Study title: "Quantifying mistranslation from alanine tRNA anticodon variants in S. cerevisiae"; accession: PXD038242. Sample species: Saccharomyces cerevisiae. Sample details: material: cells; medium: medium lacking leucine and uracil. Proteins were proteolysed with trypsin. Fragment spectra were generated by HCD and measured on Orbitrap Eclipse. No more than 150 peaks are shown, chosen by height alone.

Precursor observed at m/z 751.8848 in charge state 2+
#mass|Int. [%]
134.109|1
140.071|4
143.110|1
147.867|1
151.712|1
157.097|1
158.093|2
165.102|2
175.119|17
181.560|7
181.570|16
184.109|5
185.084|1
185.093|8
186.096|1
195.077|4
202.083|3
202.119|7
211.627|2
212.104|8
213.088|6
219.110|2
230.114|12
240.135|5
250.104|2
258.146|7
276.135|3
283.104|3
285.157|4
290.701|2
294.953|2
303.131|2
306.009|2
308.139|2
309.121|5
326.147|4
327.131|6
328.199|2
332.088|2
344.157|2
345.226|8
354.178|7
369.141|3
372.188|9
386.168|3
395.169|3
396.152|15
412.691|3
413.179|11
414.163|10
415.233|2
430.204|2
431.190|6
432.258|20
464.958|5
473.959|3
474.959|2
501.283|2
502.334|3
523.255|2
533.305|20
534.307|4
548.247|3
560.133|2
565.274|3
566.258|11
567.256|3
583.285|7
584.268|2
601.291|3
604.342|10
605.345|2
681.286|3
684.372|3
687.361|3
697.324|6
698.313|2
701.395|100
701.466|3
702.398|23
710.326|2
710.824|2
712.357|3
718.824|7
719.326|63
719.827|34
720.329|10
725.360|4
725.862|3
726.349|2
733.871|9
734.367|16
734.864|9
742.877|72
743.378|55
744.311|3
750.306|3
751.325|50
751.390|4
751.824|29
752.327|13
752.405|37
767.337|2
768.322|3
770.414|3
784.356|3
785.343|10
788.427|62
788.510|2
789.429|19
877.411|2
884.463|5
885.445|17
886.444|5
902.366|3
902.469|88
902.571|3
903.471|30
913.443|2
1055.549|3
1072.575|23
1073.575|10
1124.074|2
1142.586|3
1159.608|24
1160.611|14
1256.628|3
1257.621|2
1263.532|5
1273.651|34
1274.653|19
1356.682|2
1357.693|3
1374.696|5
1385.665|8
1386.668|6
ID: QTNSK[+42.0106]NSPATSK[+42.0106]R (prob. 90%)
Modified residues: acetylation on K5 and acetylation on K12; Monoisotopic mass: 1501.7485 Da; Precursor mass error: +4.4 ppm; Explained intensity: 64%; Bonds covered: 12 of 12; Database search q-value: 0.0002; Measured neutral mass: 1501.755 Da; Stretches of unproven order: none
Assigned peaks:
- y1, 175.119
- y2, 345.226
- y3, 432.258
- y4, 533.305
- y5, 604.342
- y6, 701.395
- y7, 788.427
- y8, 902.469
- y9, 1072.575
- y10, 1159.608
- y11, 1273.651
- y12, 1374.696
- b2, 230.114
- b3, 344.157
- b4, 431.190
- b5, 601.291
- y1-NH3, 158.093
- y2-NH3, 328.199
- y3-NH3, 415.233
- y6-NH3, 684.372
- y7-H2O, 770.414
- y8-H2O, 884.463
- y8-NH3, 885.445
- y9-NH3, 1055.549
- y10-NH3, 1142.586
- y11-NH3, 1256.628
- y12-H2O, 1356.682
- b2-H2O, 212.104
- b2-NH3, 213.088
- b3-H2O, 326.147
- b3-NH3, 327.131
- b4-H2O, 413.179
- b4-NH3, 414.163
- b5-H2O, 583.285
- b5-NH3, 584.268
- b6-H2O, 697.324
- b6-NH3, 698.313
- b7-H2O, 784.356
- b7-NH3, 785.343
- a2, 202.119
- precursor-H2O(2+), 742.877
- internal-SP-CO, 157.097
- internal-SP, 185.093
- internal-NS, 202.083
- internal-SK[+42.0106]-H2O, 240.135
- internal-SK[+42.0106], 258.146
- internal-K[+42.0106]N, 285.157
- internal-TNS, 303.131
- internal-NSK[+42.0106]-H2O, 354.178
- internal-NSK[+42.0106], 372.188
- internal-SP iso1, 186.096
- y4 iso1, 534.307
- y5 iso1, 605.345
- y6 iso1, 702.398
- precursor-H2O(2+) iso1, 743.378
- y7 iso1, 789.429
- y8-NH3 iso1, 886.444
- y8 iso1, 903.471
- y9 iso1, 1073.575
- y10 iso1, 1160.611
- y11-NH3 iso1, 1257.621
- y11 iso1, 1274.653
- y12-H2O iso1, 1357.693